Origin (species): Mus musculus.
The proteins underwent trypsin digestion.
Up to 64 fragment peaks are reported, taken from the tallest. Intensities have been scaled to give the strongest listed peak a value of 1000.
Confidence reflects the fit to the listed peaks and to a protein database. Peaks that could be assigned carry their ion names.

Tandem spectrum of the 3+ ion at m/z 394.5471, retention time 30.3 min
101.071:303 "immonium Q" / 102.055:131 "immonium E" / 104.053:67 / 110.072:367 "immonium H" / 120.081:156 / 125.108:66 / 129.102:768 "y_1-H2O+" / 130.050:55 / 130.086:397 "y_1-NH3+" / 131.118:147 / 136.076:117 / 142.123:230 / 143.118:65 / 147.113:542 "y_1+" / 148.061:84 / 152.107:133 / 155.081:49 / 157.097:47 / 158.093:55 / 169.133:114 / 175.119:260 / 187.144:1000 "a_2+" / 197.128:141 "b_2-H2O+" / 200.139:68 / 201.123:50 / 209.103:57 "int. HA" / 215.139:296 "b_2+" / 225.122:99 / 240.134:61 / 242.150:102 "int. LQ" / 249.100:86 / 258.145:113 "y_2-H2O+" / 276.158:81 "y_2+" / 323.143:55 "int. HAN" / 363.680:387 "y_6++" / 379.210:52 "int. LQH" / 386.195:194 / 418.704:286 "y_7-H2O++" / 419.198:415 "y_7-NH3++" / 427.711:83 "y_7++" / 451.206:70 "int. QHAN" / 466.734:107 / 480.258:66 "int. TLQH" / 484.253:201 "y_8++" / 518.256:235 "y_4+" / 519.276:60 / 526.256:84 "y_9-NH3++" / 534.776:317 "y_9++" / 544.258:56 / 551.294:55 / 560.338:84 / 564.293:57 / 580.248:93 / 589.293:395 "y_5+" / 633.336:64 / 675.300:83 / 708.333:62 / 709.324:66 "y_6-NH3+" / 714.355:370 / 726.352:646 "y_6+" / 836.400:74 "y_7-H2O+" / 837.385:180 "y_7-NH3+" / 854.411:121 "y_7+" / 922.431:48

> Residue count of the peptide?
Length: 10 residues.

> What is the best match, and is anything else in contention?
LTLQHANQEK
Confidence: 99%

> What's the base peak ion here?
The identity of the m/z 187.144 peak is a_2+: the first 2 residues (LT), charge 1+, minus CO.

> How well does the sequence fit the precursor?
Since the calculated m/z is 394.5473, the error works out to -0.5 ppm.

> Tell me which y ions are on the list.
y1, y2, y4, y5, y6, y7, y8 and y9.

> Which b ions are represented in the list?
b2.